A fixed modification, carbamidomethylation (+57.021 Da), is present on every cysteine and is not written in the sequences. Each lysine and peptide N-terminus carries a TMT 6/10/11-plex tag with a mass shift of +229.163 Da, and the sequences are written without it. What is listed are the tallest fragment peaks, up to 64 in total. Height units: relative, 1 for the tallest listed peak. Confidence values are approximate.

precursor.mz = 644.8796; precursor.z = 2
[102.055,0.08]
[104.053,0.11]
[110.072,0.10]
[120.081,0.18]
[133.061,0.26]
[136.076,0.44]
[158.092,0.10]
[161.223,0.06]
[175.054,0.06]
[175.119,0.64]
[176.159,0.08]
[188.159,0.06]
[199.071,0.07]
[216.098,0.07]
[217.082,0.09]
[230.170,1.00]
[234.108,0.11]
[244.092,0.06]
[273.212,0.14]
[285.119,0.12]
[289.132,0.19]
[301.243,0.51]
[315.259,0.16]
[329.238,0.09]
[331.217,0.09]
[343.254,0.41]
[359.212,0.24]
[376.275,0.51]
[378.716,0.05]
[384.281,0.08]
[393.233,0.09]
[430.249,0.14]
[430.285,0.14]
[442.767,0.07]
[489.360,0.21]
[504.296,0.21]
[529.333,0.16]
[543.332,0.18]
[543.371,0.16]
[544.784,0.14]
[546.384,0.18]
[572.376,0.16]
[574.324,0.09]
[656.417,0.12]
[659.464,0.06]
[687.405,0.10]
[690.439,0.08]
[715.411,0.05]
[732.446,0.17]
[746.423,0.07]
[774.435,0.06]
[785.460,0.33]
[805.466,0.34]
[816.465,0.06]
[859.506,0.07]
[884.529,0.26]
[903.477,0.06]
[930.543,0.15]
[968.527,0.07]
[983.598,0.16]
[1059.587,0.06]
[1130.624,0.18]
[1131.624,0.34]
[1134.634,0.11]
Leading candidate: EAIIEVVMR
Confidence: almost certain
PTMs: only the fixed ones
Precursor error: +1.8 ppm
Share of listed intensity explained: 38%
Bonds covered: 8 of 8
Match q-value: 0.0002
Source protein: Transketolase (E8L03_20690, A0ABX6NNI3)
Measured neutral mass: 1287.745 Da
Residues the ladder does not order: none
Fragment annotation:
102.055 → imm(E)
104.053 → imm(M)
158.092 → y1-NH3
175.119 → y1
230.170 → cleaved tag
289.132 → y2-NH3
331.217 → a1
359.212 → b1
430.249 → b2
504.296 → y4
543.332 → b3
656.417 → b4
746.423 → y6
785.460 → b5
859.506 → y7
884.529 → b6
930.543 → y8
983.598 → b7
Likely interfering peptide: MVNISENAINELK (3+), giving y1 376.275, y2 489.360, b3 574.324, b4 687.405, y4 732.446, b5 774.435, b6 903.477

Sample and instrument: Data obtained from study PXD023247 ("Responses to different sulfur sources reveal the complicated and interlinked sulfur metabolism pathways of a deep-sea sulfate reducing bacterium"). The sample comes from Oceanidesulfovibrio marinus. Sample details: run type: fraction series; strain: CS1; material: cells. enzyme=trypsin. Fragmentation was carried out by HCD, with Q Exactive Plus as the instrument.